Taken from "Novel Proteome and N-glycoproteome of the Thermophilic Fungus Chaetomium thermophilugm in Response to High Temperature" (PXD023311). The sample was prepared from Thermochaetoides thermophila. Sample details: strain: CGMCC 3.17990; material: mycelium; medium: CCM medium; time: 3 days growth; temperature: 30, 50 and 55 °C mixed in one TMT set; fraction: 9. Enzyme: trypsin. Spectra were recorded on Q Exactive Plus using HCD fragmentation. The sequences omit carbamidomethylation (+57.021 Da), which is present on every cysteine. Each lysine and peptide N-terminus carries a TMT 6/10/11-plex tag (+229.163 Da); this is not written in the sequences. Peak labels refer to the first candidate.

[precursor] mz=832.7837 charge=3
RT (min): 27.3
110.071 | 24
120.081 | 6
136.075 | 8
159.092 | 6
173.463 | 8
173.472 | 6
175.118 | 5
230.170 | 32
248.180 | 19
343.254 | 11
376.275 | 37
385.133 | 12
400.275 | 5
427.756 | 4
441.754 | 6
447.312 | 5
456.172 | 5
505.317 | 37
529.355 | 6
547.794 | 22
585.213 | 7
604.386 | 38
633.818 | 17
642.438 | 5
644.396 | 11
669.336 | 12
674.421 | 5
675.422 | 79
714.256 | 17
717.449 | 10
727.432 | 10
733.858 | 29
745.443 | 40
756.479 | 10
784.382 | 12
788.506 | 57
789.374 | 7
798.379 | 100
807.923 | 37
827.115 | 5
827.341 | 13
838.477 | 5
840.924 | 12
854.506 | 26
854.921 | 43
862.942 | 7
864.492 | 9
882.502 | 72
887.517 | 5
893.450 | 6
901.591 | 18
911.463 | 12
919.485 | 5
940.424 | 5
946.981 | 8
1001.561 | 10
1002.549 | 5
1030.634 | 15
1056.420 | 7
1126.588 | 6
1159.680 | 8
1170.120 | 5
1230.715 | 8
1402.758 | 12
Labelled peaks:
376.275 → y_1
505.317 → y_2
604.386 → y_3
675.422 → y_4
788.506 → y_5
901.591 → y_6
1030.634 → y_7
1159.680 → y_8
1230.715 → y_9
1402.758 → y_11
807.923 → y_13 2+
343.254 → b_1
400.275 → b_2
644.396 → b_4
745.443 → b_5
882.502 → b_6
441.754 → b_6 2+
547.794 → b_8 2+
633.818 → b_10 2+
669.336 → b_11 2+
733.858 → b_12 2+
798.379 → b_13 2+
854.921 → b_14 2+
911.463 → b_15 2+
946.981 → b_16 2+
727.432 → b_5-H2O
864.492 → b_6-H2O
789.374 → b_13-H2O 2+
717.449 → a_5
854.506 → a_6
827.115 → prec-NH3 3+
385.133 → internal-PN(+0.98)GD
456.172 → internal-PN(+0.98)GDA
585.213 → internal-PN(+0.98)GDAE
110.071 → immonium H
120.081 → immonium F
230.170 → whole tag
Likeliest peptide: LGPFTHPN(+0.98)GDAEEIIAVEK - confident
Molecular formula: C107[13C]8H180N24[15N]2O35; Monoisotopic mass: 2495.3314 Da; Mass error: -0.8 ppm; Backbone bonds with an ion: 15 of 18; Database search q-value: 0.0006; Protein match: Amine oxidase (CTHT_0016800, G0S2D0); Position in protein: 119-137; Species: Chaetomium thermophilum; Neutral mass: 2495.329 Da